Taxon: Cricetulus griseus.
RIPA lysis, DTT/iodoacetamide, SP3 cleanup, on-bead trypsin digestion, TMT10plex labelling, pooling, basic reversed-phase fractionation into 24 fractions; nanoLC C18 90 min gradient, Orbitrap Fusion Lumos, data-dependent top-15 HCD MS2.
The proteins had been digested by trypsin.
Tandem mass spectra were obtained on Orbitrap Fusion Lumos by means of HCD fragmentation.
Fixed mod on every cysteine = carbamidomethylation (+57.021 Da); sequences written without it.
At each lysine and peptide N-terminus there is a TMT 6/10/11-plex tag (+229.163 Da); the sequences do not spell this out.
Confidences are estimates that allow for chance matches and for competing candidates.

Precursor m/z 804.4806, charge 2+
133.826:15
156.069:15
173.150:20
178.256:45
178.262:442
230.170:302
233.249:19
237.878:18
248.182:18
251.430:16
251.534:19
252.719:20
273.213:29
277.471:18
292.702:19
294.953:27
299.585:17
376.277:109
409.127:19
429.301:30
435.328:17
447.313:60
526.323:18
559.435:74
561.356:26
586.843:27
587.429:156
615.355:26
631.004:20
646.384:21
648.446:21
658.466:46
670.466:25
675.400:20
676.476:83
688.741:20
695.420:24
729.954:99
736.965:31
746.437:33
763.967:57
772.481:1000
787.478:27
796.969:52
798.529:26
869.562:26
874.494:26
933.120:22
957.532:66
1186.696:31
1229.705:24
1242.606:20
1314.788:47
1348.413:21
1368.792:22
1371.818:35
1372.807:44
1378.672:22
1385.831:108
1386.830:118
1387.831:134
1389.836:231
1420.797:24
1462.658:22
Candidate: KM[+15.9949]QANNAK
Confidence: 90%
Not ruled out: none
Modified residues: oxidation on M2; Calculated mass: 1606.9433 Da; Mass error: +2.1 ppm; Precursor neutral mass: 1606.947 Da; Stretches of unproven order: none
Fragment matches:
mz,ion
230.170,intact tag
376.277,y1
429.301,y2-H2O
447.313,y2
559.435,a1
561.356,y3
587.429,b1
670.466,b2-CH4SO
675.400,y4
746.437,y5
772.481,prec-CH4SO++
798.529,b3-CH4SO
869.562,b4-CH4SO
874.494,y6
957.532,y7-CH4SO